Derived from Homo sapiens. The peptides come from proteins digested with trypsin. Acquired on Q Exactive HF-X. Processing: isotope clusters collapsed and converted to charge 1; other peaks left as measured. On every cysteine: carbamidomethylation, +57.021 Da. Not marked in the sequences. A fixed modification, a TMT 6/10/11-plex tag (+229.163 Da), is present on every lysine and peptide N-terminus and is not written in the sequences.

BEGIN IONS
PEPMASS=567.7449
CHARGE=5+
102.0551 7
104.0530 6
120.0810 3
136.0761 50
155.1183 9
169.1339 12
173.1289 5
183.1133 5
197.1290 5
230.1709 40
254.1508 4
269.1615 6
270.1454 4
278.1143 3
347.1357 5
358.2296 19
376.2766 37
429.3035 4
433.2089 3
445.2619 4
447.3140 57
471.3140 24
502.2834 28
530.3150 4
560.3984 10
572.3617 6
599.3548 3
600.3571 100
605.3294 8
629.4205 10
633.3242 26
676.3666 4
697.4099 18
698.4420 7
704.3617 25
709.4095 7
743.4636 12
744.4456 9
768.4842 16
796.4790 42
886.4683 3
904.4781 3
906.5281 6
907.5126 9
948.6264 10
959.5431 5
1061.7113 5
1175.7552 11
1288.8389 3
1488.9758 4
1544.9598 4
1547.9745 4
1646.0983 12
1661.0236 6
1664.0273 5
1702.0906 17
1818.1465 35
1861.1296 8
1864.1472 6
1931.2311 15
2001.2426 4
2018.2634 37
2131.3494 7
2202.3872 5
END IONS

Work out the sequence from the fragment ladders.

Given a precursor m/z of 567.7449 and a charge of 5+, the neutral mass equals 2833.688 Da.

y ladder, read from the C-terminal end, beginning with water plus a proton (19.018):
y1 376.2766: +357.2588 = K(+229.16)
y 948.6264: +572.3498 = a gap that this step does not resolve
y 1061.7113: +113.0849 = L/I
y 1175.7552: +114.0439 = N
y 1288.8389: +113.0837 = L/I
y 1646.0983: +357.2594 = K(+229.16)
y 1818.1465: +172.0482 = a gap that could be D + G
y 1931.2311: +113.0846 = L/I
y 2018.2634: +87.0323 = S
y 2131.3494: +113.0860 = L/I
y 2202.3872: +71.0378 = A
Mass difference, last y ion to MH+: 632.31 = a gap that this step does not resolve

Series: b; read from: N-terminus; start: a proton (1.007):
b2 445.2619: +444.2546 = a gap that could be N + T, or Q + S, after taking off the terminal +229.16
b3 502.2834: +57.0215 = G
b4 633.3242: +131.0408 = M
b5 704.3617: +71.0375 = A
b7 904.4781: +200.1164 = a gap that could be L/I + S, or T + V

The steps fix [gap 444.2546]GMALSL[gap 172.0482]KLNL[gap 572.3498]K, where a mass stands for residues that they leave open. Each L may be isoleucine.

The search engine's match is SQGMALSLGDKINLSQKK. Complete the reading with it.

444.2546 Da is [+229.1629]-SQ, whose residues add up to 444.254.
172.0482 Da is GD, whose residues add up to 172.048.
572.3498 Da is SQK[+229.1629], whose residues add up to 572.349.
The peptide's calculated mass is 2833.687 Da.

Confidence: 98%
Explained peaks:
104.05 → immonium M
230.17 → cleaved tag
376.28 → y1+
445.26 → b2+
502.28 → b3+
530.32 → GDK internal
605.33 → a4+
633.32 → b4+
676.37 → a5+
704.36 → b5+
886.47 → b7-H2O+
904.48 → b7+
948.63 → y4+
1061.71 → y5+
1175.76 → y6+
1288.84 → y7+
1646.10 → y8+
1818.15 → y10+
1931.23 → y11+
2001.24 → y12-NH3+
2018.26 → y12+
2131.35 → y13+
2202.39 → y14+